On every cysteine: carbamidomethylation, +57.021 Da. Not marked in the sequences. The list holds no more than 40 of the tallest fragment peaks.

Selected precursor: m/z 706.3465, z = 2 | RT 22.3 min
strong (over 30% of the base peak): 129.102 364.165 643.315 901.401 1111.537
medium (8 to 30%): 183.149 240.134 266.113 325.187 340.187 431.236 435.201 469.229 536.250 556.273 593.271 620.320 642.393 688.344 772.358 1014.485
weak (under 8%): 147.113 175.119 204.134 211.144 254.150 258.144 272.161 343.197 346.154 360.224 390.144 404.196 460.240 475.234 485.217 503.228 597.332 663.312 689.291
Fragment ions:
y(10)	1111.537
y(6)	643.315
y(8)	901.401
y(4)	431.236
y(7)	772.358
y(9)	1014.485
y(10)(2+)	556.273
internal-PL-CO	183.149
y(11)(2+)	620.320
internal-PLEE	469.229
internal-PLE	340.187
internal-PL	211.144
y(1)	175.119
Rank 1: (carb)-EKPLEEPDAQGR
Confidence: confident
Formula: C58H94N18O23
Calculated mass: 1410.6739 Da
Share of listed intensity explained: 50%
Protein: Death-inducer obliterator 1 (DIDO1, Q9BTC0)
Location: 2097-2108
Taxon: Homo sapiens
Order taken from the database: P7-D8, A9-G11

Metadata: Taxonomy: Homo sapiens. Recorded for this sample: clinical group: histologically normal; time: adult; material: CD4+ T cells; extract: basic reversed-phase peptide fractionation; method: basic reversed-phase fractionation, LTQ Orbitrap Elite; fraction: 01. Digested with trypsin. Fragmentation mode: HCD.